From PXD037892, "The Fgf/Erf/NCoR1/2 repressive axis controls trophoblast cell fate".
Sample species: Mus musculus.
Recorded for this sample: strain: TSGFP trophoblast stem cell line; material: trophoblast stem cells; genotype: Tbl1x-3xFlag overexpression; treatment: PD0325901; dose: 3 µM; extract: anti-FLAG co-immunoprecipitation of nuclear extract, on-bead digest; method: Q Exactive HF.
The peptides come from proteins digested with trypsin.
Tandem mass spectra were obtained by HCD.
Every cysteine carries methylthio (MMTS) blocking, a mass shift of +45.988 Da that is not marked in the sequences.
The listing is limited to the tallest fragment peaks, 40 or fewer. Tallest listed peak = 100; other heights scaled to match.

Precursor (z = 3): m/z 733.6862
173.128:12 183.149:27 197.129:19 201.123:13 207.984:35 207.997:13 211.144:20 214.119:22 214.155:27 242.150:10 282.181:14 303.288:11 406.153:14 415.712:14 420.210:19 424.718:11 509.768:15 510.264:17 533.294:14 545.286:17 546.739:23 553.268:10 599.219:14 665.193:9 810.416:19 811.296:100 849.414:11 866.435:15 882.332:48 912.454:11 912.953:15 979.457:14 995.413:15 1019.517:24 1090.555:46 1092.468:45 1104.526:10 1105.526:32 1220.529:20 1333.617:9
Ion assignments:
int(PL-CO): 183.149
int(PL): 211.144
a2: 214.155
b2: 242.150
int(APL): 282.181
y7 2+: 406.153
b8-H2O 2+: 424.718
b10-H2O 2+: 509.768
b11-H2O 2+: 545.286
y10 2+: 546.739
y5: 599.219
int(PDCTSD): 665.193
y7: 811.296
b8-NH3: 849.414
b8: 866.435
y8: 882.332
y19 2+: 979.457
y9: 995.413
b10-NH3: 1019.517
b11-NH3: 1090.555
y10: 1092.468
y12: 1220.529
y13: 1333.617
Peptide: QLN[+0.9840]GLTHTLGAPLAPDCTSDK
Probability: 0.85
Competing matches: -
Mods: deamidation on N3; Chemical formula: C92H151N25O33S2; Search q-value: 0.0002; Protein: Kinesin-like protein KIF18B (Kif18b, Q6PFD6); Protein's organism: Mus musculus; Measured neutral mass: 2198.037 Da; Order not shown by the fragments: Q1-L2, N3-T8, G10-A11, P15-D16, C17-K21